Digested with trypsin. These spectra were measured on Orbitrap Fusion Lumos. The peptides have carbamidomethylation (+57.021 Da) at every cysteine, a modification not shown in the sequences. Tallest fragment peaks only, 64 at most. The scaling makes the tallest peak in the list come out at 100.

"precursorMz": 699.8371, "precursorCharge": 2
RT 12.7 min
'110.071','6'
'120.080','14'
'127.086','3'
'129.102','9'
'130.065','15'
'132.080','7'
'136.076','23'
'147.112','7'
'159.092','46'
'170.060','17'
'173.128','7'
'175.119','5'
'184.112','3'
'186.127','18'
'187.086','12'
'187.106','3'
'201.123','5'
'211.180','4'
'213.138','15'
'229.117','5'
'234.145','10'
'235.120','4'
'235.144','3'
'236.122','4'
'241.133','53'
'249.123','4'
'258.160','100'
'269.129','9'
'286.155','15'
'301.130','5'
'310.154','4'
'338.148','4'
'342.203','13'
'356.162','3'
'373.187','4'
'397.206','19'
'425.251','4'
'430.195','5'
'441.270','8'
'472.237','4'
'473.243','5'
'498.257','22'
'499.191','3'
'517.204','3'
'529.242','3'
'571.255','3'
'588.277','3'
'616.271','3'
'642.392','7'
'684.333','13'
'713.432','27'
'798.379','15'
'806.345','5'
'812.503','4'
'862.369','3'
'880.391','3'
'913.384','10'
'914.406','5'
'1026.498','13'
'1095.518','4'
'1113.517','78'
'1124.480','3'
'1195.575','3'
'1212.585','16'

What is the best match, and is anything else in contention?
WVSLDNWTYSK
Reliability: 99%

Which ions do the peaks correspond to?
129.102 y1-H2O
136.076 Y immonium
147.112 y1
159.092 W immonium
173.128 SL-CO internal
187.106 VS internal
201.123 SL internal
229.117 LD internal
234.145 y2
258.160 a2
286.155 b2
301.130 NW internal
373.187 b3
397.206 y3
430.195 SLDN internal
498.257 y4
517.204 DNWT internal
529.242 LDNW internal
684.333 y5
798.379 y6
1026.498 y8
1095.518 y9-H2O
1113.517 y9
1195.575 y10-NH3
1212.585 y10